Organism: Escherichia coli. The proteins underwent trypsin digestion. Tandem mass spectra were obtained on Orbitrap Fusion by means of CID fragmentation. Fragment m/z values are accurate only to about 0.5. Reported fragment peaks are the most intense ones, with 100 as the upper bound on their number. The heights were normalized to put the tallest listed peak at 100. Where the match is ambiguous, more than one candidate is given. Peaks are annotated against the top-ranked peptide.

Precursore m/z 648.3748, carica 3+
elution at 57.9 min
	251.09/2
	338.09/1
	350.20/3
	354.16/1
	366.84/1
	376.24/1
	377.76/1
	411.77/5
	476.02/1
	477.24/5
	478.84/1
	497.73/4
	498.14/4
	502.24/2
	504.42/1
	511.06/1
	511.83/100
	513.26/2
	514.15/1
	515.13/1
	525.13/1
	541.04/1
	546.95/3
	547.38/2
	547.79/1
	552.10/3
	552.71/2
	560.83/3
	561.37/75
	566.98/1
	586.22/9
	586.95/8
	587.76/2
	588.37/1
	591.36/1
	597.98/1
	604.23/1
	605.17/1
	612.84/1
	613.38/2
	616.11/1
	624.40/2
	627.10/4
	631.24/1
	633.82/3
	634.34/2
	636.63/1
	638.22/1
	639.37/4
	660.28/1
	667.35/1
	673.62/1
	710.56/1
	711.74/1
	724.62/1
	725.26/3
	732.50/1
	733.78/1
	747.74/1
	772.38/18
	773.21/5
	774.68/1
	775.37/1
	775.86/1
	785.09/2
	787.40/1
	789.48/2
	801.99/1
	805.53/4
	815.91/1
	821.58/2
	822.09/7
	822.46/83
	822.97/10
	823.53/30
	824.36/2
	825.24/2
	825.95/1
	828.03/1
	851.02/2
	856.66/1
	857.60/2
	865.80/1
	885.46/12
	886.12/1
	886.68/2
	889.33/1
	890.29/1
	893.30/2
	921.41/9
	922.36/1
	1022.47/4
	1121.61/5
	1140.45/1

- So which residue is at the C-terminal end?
  Lysine (K)

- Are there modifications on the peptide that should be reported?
  Yes. Present: a TMT 6/10/11-plex tag on the N-terminus and a TMT 6/10/11-plex tag on K13.

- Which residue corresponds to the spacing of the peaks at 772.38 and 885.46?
  The separation is 113.08, consistent with leucine or isoleucine (L/I) at residue mass 113.08.

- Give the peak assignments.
  477.24 -> y(2), 822.46 -> y(5), 411.77 -> y(5)^2+, 921.41 -> y(6), 586.22 -> y(8)^2+, 772.38 -> b(5), 885.46 -> b(6), 1022.47 -> b(7), 511.83 -> b(7)^2+, 1121.61 -> b(8), 561.37 -> b(8)^2+, 639.37 -> b(4)-H2O, 773.21 -> b(5) iso1, 922.36 -> y(6) iso1

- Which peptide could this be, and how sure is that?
  (+229.16)-LAENDLHVPTFTK(+229.16)
Match confidence: confident, 99%

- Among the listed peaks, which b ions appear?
  b5, b6, b7 and b8.

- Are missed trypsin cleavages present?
  No.

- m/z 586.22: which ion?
  The peak at m/z 586.22 is y(8)^2+: the last 8 residues (LHVPTFTK), charge 2+.